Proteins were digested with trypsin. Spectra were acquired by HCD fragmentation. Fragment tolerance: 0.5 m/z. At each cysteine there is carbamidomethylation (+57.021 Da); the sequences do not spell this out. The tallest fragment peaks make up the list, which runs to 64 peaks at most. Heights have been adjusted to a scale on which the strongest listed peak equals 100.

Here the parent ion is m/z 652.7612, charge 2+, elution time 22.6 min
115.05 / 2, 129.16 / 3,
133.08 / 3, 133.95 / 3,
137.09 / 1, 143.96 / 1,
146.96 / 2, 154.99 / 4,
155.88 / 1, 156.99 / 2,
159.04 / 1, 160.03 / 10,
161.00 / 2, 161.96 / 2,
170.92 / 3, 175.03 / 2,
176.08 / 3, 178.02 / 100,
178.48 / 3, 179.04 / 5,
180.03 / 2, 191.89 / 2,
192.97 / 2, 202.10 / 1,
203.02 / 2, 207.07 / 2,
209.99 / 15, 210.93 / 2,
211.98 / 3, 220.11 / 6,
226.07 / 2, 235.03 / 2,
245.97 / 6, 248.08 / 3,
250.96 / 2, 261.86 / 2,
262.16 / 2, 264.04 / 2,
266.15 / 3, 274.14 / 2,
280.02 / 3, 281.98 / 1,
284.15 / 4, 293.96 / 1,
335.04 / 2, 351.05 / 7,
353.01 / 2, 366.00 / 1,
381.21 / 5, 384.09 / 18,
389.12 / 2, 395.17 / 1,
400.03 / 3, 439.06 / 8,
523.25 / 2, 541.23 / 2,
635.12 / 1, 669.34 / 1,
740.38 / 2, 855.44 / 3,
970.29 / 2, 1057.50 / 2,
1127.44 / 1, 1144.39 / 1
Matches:
- CSSDWQCPHK, 90%
PTMs: only the fixed ones | Molecular formula: C53H77N17O18S2 | Monoisotopic mass: 1303.5074 Da | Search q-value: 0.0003 | Observed mass: 1303.508 Da | Order not fixed by the main ion series: C1-S2, S3-D4, W5-C7
Explained peaks:
220.11: a2
381.21: y3
284.15: y2
855.44: y6
248.08: b2
133.08: a1
266.15: y2-18
129.16: y1-18
146.96: y1
1057.50: y8